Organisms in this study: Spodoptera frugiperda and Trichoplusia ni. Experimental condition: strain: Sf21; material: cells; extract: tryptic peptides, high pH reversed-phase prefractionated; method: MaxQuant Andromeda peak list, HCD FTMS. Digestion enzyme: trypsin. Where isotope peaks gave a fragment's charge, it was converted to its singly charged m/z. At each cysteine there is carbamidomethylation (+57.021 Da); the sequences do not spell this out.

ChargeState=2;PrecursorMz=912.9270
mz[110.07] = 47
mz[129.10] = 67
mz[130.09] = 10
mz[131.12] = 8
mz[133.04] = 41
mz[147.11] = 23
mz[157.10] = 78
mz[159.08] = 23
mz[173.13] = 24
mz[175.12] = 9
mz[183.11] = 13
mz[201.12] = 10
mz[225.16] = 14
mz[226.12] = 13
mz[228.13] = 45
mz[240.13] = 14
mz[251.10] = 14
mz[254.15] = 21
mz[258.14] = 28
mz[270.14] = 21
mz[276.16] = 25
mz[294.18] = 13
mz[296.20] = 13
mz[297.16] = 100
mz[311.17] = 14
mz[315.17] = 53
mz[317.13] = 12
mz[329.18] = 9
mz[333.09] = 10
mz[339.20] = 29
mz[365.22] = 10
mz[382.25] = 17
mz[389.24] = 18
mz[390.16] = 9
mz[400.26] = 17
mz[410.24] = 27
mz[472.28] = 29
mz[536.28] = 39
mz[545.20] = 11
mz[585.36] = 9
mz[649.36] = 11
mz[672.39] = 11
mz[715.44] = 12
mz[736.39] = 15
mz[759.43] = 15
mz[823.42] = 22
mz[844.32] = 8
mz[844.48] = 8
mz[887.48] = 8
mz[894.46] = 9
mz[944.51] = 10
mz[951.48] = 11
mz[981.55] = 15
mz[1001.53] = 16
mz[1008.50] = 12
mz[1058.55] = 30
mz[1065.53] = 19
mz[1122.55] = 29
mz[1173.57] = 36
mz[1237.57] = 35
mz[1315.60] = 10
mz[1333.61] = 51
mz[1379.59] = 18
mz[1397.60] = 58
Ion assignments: 129.10: a2 | 130.09: y1-NH3 | 133.04: immonium C(cam) | 147.11: y1 | 157.10: b2 | 159.08: internal-AS | 173.13: internal-SI-CO | 183.11: internal-SI-H2O | 201.12: internal-SI | 228.13: b3 | 258.14: y2-H2O | 276.16: y2 | 297.16: b4-H2O | 315.17: b4 | 333.09: internal-CN(deam)G | 389.24: y3 | 410.24: b5-H2O | 472.28: y4-CH4SO | 536.28: y4 | 585.36: y5-CH4SO | 649.36: y5 | 672.39: y6-CH4SO | 736.39: y6 | 759.43: y7-CH4SO | 823.42: y7 | 887.48: y9-CH4SO | 894.46: y8 | 944.51: y10-CH4SO | 951.48: y9 | 1001.53: y11-CH4SO | 1008.50: y10 | 1058.55: y12-CH4SO | 1065.53: y11 | 1122.55: y12 | 1173.57: y13-CH4SO | 1237.57: y13 | 1333.61: y14-CH4SO | 1379.59: y14-H2O | 1397.60: y14
Candidate: GVASICN(deam)GGGGASSIM(ox)IEK
ID confidence: 0.99
Modifications: deamidation on N7 and oxidation on M16; Molecular formula: C73H125N21O29S2; Calculated mass: 1823.8394 Da; Precursor error: +0.1 ppm; Explained intensity: 75%